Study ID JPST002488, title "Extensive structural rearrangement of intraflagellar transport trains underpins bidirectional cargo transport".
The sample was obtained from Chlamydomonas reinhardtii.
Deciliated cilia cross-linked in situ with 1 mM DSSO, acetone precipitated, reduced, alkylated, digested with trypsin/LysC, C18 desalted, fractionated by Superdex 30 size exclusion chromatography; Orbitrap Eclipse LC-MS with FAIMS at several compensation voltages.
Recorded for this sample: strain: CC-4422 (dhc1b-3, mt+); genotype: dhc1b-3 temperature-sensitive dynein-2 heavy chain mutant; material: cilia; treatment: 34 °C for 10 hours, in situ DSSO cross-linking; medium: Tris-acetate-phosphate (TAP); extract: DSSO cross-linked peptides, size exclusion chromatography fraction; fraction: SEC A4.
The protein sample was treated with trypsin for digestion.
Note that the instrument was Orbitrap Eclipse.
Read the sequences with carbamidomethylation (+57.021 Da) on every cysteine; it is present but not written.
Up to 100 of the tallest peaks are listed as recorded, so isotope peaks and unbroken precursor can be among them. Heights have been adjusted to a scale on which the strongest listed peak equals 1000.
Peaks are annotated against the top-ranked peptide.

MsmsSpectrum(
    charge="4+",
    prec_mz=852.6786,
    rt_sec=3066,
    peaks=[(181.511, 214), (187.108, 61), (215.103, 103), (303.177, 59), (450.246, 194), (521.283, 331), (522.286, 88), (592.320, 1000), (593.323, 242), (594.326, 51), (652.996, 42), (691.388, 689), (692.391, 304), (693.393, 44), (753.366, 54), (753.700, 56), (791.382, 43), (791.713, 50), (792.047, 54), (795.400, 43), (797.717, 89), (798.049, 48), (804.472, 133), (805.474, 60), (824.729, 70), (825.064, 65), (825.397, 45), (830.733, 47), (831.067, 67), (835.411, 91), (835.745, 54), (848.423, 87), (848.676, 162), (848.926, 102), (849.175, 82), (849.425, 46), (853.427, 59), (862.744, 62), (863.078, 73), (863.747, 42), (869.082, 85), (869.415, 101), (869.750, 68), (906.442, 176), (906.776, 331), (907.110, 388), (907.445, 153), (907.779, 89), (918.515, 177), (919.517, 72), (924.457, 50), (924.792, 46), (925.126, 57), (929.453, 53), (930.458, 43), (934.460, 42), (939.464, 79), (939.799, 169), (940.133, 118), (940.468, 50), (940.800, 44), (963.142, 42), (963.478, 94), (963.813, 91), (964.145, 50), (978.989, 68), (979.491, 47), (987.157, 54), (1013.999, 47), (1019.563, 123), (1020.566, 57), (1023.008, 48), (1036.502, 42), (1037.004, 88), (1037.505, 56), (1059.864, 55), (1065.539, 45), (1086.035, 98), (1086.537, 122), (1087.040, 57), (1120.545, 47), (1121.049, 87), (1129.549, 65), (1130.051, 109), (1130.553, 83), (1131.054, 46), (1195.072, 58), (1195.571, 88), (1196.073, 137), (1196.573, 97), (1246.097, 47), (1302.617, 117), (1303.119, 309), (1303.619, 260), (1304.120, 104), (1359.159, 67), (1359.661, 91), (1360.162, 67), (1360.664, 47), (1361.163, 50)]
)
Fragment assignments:
| m/z | ion |
|---|---|
| 303.177 | y2 +QR |
| 450.246 | y3 +F |
| 521.283 | y4 +A |
| 592.320 | y5 +A |
| 691.388 | y6 +V |
| 804.472 | y7 +L |
| 918.515 | y8 +N |
| 1019.563 | y9 +T |
| 215.103 | b2 +VD |
| 1036.502 | b18 2+ |
| 1086.035 | b19 2+ +V |
| 1129.549 | b20 2+ +S |
| 753.366 | b20 3+ |
| 1195.072 | b21 2+ +M |
| 830.733 | b22 3+ +T |
| 1302.617 | b23 2+ +N |
| 1359.159 | b24 2+ +L |
| 906.442 | b24 3+ |
| 939.464 | b25 3+ +V |
| 963.142 | b26 3+ +A |
| 1120.545 | b20-H2O 2+ |
| 187.108 | a2 |
| 848.423 | precursor-NH3 4+ |
| 522.286 | y4 isotope |
| 593.323 | y5 isotope |
| 594.326 | y5 2nd isotope |
| 692.391 | y6 isotope |
| 693.393 | y6 2nd isotope |
| 753.700 | b20 3+ isotope |
| 805.474 | y7 isotope |
| 831.067 | b22 3+ isotope |
| 848.676 | precursor-NH3 4+ isotope |
| 848.926 | precursor-NH3 4+ 2nd isotope |
| 849.175 | precursor-NH3 4+ 3rd isotope |
| 906.776 | b24 3+ isotope |
| 907.110 | b24 3+ 2nd isotope |
| 907.445 | b24 3+ 3rd isotope |
| 919.517 | y8 isotope |
| 939.799 | b25 3+ isotope |
| 940.133 | b25 3+ 2nd isotope |
| 940.468 | b25 3+ 3rd isotope |
| 963.478 | b26 3+ isotope |
| 963.813 | b26 3+ 2nd isotope |
| 964.145 | b26 3+ 3rd isotope |
| 1020.566 | y9 isotope |
| 1037.004 | b18 2+ isotope |
| 1037.505 | b18 2+ 2nd isotope |
| 1086.537 | b19 2+ isotope |
| 1087.040 | b19 2+ 2nd isotope |
| 1121.049 | b20-H2O 2+ isotope |
| 1130.051 | b20 2+ isotope |
| 1130.553 | b20 2+ 2nd isotope |
| 1131.054 | b20 2+ 3rd isotope |
| 1195.571 | b21 2+ isotope |
| 1196.073 | b21 2+ 2nd isotope |
| 1196.573 | b21 2+ 3rd isotope |
| 1303.119 | b23 2+ isotope |
| 1303.619 | b23 2+ 2nd isotope |
| 1304.120 | b23 2+ 3rd isotope |
| 1359.661 | b24 2+ isotope |
| 1360.162 | b24 2+ 2nd isotope |
| 1360.664 | b24 2+ 3rd isotope |
Top hit: VDPFDAQEAKPYKQDPEIVSMTNLVAAFQR
Match confidence: very high, 99%
Lower-ranked matches: none in contention
Mods: none | Elemental formula: C152H235N39O48S | Theoretical neutral mass: 3406.6867 Da | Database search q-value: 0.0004 | From protein: COP9 signalosome complex subunit 2 (CHLRE_01g030800v5, A0A2K3E6P1) | Protein positions: 286-315 | Observed mass: 3406.685 Da